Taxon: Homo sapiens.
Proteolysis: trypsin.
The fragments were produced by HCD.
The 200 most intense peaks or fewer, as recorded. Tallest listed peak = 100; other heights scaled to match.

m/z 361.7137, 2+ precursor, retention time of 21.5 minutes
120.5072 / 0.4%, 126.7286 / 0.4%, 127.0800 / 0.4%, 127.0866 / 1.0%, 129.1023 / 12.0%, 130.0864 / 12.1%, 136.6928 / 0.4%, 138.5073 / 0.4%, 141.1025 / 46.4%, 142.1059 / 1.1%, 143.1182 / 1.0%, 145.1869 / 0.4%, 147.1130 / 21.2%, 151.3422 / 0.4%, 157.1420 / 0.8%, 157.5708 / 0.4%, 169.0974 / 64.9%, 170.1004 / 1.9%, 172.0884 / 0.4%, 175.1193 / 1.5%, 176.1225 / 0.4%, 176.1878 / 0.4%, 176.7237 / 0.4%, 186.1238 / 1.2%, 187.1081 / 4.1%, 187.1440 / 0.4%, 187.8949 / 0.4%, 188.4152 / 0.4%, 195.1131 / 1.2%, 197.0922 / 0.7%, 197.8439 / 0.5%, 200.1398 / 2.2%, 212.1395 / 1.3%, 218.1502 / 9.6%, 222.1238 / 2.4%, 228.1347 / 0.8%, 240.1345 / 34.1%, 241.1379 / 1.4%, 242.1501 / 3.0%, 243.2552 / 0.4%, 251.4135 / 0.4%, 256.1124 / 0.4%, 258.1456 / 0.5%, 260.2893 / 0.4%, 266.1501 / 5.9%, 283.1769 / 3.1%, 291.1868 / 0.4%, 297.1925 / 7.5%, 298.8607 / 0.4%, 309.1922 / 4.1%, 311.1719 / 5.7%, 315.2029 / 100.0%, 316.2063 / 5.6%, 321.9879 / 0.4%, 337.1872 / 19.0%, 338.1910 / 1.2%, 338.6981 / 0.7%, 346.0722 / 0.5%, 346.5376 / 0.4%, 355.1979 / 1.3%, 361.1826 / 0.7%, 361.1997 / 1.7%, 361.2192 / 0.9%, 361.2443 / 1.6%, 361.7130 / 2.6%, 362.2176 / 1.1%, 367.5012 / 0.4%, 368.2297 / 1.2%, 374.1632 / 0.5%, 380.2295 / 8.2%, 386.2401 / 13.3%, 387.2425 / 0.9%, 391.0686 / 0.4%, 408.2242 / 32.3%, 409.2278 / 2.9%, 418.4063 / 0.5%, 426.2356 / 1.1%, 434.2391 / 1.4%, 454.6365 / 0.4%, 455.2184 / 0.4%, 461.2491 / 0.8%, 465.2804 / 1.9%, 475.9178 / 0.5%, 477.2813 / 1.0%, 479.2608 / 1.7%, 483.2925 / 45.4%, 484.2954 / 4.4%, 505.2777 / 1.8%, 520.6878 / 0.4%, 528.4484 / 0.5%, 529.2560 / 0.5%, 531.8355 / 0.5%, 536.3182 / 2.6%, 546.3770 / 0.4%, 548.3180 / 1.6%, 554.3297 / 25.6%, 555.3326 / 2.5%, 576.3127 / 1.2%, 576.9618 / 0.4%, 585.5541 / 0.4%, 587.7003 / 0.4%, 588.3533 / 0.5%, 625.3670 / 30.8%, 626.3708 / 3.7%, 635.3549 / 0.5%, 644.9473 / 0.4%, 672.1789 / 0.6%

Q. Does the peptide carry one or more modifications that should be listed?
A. Negative.

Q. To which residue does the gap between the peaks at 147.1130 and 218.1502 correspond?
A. The match is alanine (A): gap 71.0372, residue mass 71.0371.

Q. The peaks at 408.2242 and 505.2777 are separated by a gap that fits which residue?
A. The gap equals 97.0535 and corresponds to proline (P), which has a residue mass of 97.0528.

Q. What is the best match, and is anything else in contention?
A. PAAPAPAK - 0.99

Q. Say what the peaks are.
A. 315.2029 -> y3, 169.0974 -> b2, 141.1025 -> a2, 483.2925 -> y5, 240.1345 -> b3, 408.2242 -> b5, 625.3670 -> y7, 554.3297 -> y6, 147.1130 -> y1, 337.1872 -> b4, 386.2401 -> y4, 130.0864 -> y1-17, 129.1023 -> y1-18, 218.1502 -> y2, 380.2295 -> a5, 297.1925 -> y3-18, 266.1501 -> PAP internal, 311.1719 -> AAPA internal, 316.2063 -> y3+i, 484.2954 -> y5+i, 309.1922 -> a4, 626.3708 -> y7+i, 242.1501 -> y5(2+), 409.2278 -> b5+i, 361.7130 -> precursor(2+), 555.3326 -> y6+i, 222.1238 -> b3-18, 200.1398 -> y2-18, 170.1004 -> b2+i, 505.2777 -> b6, 548.3180 -> a7, 241.1379 -> b3+i, 212.1395 -> a3, 368.2297 -> y4-18, 576.3127 -> b7, 338.1910 -> b4+i, 362.2176 -> precursor(2+)+i, 142.1059 -> a2+i, 477.2813 -> a6, 387.2425 -> y4+i

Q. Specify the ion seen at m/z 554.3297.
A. m/z 554.3297, ion y6, the last 6 residues (APAPAK), charge 1+.

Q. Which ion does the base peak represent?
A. Ion y3 is the peak at m/z 315.2029: the last 3 residues (PAK), charge 1+.

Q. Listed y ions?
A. y1, y2, y3, y4, y5, y6 and y7.

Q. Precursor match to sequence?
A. Theoretical m/z 361.7134; mass error +0.8 ppm.